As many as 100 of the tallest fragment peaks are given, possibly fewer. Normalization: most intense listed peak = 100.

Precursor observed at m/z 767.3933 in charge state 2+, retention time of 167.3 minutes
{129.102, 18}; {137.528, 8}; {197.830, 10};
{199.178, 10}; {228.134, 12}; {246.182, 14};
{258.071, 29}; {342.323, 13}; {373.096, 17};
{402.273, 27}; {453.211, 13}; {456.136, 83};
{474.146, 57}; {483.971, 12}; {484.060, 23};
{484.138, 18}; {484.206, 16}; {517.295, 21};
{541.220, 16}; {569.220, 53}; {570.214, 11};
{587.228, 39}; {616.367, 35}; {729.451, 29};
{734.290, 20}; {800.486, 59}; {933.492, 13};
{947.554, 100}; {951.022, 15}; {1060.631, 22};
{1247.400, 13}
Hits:
#1 (+27.99)-GGDDTLFALVDGVVK	fairly confident
Modified residues: formylation on the N-terminus
Chemical formula: C68H108N16O24
Theoretical neutral mass: 1532.7722 Da
Mass error: -0.1 ppm
Bond coverage: 10 of 14
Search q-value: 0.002
Residues the ladder does not order: G1-D3, G12-V13, V14-K15
Identified fragments:
| m/z | ion |
|---|---|
| 246.182 | y2 |
| 402.273 | y4 |
| 517.295 | y5 |
| 616.367 | y6 |
| 729.451 | y7 |
| 800.486 | y8 |
| 947.554 | y9 |
| 1060.631 | y10 |
| 258.071 | b3 |
| 373.096 | b4 |
| 474.146 | b5 |
| 587.228 | b6 |
| 734.290 | b7 |
| 129.102 | y1-H2O |
| 456.136 | b5-H2O |
| 569.220 | b6-H2O |

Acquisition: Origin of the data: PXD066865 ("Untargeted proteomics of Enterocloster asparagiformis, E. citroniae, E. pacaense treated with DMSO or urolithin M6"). Conditions of this sample: material: cell lysate; treatment: vehicle (DMSO); time: 4 h. The enzyme used for digestion was trypsin. Measurements were performed with Orbitrap Fusion as the instrument.